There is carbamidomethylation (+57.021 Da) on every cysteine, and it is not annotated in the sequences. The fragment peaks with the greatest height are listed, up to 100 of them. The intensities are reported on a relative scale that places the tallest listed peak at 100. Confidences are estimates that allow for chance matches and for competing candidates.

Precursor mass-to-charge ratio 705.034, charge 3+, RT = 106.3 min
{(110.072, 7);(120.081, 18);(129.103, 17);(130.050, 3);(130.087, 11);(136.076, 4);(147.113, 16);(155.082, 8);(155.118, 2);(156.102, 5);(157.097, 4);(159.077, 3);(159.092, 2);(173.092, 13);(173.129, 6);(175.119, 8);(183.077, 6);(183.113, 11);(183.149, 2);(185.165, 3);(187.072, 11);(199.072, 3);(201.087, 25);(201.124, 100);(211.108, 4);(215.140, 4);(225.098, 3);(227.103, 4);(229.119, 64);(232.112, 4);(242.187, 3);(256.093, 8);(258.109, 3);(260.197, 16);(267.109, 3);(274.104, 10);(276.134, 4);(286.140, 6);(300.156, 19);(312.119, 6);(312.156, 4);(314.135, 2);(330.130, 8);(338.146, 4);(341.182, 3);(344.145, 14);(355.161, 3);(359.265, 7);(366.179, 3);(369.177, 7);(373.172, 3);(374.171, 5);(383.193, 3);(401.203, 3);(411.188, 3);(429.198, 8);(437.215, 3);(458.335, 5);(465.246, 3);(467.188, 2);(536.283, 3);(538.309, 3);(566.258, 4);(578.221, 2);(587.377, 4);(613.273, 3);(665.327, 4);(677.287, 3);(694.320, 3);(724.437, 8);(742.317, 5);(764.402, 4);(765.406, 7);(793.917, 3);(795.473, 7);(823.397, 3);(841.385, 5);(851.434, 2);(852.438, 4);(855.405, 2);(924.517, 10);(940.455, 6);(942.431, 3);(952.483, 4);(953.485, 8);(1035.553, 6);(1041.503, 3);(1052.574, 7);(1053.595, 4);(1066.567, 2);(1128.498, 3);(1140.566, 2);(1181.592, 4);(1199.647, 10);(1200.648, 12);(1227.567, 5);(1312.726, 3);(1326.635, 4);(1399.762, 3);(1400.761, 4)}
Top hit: VEAEVGESLFQEAHEVVLK (99%)
Modifications: none
Share of listed intensity explained: 69%
Cleavages seen: 15 of 18
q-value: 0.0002
Protein match: Glutathione S-transferase theta-3 (Gstt3, Q99L20)
Residues: 198-216
Neutral mass: 2112.080 Da
Stretches of unproven order: V1-E2, V5-E7
Peak identities: 110.072 = immonium H | 120.081 = immonium F | 129.103 = y1-H2O | 130.087 = y1-NH3 | 147.113 = y1 | 157.097 = int VG | 159.077 = int GE-CO | 173.092 = int EA-CO | 183.077 = int EA-H2O | 187.072 = int GE | 201.087 = int EA | 201.124 = a2 | 211.108 = b2-H2O | 229.119 = b2 | 242.187 = y2-H2O | 256.093 = int GES-H2O | 258.109 = int QE | 260.197 = y2 | 267.109 = int HE | 274.104 = int GES | 276.134 = int FQ | 286.140 = int EVG | 300.156 = b3 | 312.119 = int EAE-H2O | 330.130 = int EAE | 338.146 = int EAH | 359.265 = y3 | 366.179 = int HEV | 373.172 = int VGES | 401.203 = a4 | 411.188 = b4-H2O | 429.198 = b4 | 437.215 = int AHEV | 458.335 = y4 | 465.246 = int HEVV | 467.188 = int EAHE | 587.377 = y5 | 724.437 = y6 | 795.473 = y7 | 924.517 = y8 | 1035.553 = y9-NH3 | 1052.574 = y9 | 1199.647 = y10 | 1200.648 = y10 13C | 1312.726 = y11 | 1399.762 = y12 | 1400.761 = y12 13C

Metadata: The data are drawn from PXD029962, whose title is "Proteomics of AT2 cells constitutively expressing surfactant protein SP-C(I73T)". The sample under study is from Mus musculus. The proteins underwent trypsin digestion. Peptides were fragmented with HCD and the spectra were recorded on Q Exactive HF.